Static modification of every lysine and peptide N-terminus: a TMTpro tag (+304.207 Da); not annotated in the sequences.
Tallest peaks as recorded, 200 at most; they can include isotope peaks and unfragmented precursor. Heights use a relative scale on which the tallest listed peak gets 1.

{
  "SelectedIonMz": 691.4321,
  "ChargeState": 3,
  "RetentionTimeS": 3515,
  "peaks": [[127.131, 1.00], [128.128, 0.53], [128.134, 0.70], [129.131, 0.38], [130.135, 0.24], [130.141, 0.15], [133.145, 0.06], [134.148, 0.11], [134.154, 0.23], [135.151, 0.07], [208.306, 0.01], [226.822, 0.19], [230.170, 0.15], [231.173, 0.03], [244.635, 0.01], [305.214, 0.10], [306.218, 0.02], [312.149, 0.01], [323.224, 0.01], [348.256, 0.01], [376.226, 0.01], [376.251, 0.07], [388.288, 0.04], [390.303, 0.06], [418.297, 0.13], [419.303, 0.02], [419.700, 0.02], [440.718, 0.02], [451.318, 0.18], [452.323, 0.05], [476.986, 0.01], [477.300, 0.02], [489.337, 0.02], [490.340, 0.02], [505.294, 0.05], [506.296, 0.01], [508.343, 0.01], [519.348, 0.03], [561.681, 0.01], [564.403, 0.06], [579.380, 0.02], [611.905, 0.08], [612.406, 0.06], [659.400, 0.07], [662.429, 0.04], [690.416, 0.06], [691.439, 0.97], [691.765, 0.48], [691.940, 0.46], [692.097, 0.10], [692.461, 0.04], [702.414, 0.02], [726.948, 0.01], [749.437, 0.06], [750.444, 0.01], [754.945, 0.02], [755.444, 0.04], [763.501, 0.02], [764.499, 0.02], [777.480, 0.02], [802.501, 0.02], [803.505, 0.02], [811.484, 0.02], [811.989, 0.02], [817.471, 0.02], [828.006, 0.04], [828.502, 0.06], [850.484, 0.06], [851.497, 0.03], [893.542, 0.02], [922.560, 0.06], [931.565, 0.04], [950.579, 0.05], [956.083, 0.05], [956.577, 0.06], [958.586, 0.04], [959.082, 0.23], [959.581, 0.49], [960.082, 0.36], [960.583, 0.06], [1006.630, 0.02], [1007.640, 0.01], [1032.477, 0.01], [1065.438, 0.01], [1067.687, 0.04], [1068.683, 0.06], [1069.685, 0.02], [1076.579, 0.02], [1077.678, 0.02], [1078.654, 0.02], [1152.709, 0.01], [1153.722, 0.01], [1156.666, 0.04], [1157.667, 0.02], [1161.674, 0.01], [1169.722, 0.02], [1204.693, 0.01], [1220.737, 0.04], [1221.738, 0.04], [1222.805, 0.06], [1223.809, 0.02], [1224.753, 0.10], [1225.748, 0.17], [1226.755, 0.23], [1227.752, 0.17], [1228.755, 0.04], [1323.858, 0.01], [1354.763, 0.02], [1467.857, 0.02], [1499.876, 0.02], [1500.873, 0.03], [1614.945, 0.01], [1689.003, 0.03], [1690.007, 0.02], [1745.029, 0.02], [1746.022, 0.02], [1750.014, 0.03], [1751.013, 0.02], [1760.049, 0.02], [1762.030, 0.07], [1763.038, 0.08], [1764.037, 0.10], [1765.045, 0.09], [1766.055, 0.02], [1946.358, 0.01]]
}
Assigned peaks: y1 451.318, y2 564.403, y5 1222.805, y5++ 611.905, y6 1323.858, y6++ 662.429, y7++ 726.948, y8++ 777.480, y9++ 828.006, b1 418.297, b2 519.348, b4 749.437, b5 850.484, b7 1076.579, b8++ 754.945, b9++ 811.484, a1 390.303, cleaved tag 305.214, reporter ion 127.131, reporter ion 128.128, reporter ion 128.134, reporter ion 129.131, reporter ion 130.135, reporter ion 130.141, reporter ion 133.145, reporter ion 134.148, reporter ion 134.154, reporter ion 135.151, cleaved tag isotope 306.218, b1 isotope 419.303, y1 isotope 452.323, y5++ isotope 612.406, b4 isotope 750.444, b9++ isotope 811.989, y9++ isotope 828.502, y5 isotope 1223.809
Proposed peptide: ITTETPEKLK
Conf.: 0.99
Molecular formula: C75[13C]21H165N15[15N]6O27
Explained intensity: 43%
Bonds covered: 8 of 9
Order taken from the database: P6-E7

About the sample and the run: Protein cleavage by trypsin. The data come from Orbitrap Fusion Lumos.